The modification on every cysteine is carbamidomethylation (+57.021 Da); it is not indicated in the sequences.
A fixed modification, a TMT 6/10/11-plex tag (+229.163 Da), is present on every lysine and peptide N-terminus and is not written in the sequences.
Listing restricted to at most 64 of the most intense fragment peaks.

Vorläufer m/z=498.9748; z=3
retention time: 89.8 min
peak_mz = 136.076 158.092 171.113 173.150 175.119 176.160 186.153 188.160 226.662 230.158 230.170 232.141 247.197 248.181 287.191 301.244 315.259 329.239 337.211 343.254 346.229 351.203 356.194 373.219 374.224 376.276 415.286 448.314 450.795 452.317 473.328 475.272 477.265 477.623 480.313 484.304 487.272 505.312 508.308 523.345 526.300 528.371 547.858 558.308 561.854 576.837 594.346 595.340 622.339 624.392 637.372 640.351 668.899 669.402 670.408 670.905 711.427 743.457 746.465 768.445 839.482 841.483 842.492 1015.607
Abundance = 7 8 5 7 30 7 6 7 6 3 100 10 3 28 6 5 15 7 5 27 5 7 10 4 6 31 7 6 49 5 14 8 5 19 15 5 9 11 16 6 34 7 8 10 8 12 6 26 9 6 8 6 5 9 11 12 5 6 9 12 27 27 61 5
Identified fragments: y1 = 175.119; y3 = 373.219; y6++ = 450.795; y7 = 1015.607; y7++ = 508.308; y8++ = 576.837; b1 = 343.254; b2 = 480.313; b3 = 595.340; b5++ = 505.312; b6++ = 561.854; y1-NH3 = 158.092; y3-NH3 = 356.194; a1 = 315.259; a2 = 452.317; int GKL = 528.371; whole tag = 230.170
ID: LHN[Deamidated]GKLPTR (confidence 99%)
Modified residues: deamidation on N3; Theoretical neutral mass: 1493.9084 Da; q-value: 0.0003; Protein: Basement membrane-specific heparan sulfate proteoglycan core protein (HSPG2, P98160); Protein positions: 1809-1817; Stretches of unproven order: G4-K5, P7-T8

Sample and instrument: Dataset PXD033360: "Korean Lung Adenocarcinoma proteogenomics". Species sampled: Homo sapiens. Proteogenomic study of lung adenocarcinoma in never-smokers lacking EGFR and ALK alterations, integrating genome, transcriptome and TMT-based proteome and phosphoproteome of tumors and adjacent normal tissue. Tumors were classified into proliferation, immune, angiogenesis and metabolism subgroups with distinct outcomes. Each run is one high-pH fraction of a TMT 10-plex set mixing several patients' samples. Protease for the digest: trypsin. Instrument = Q Exactive; fragmentation = HCD.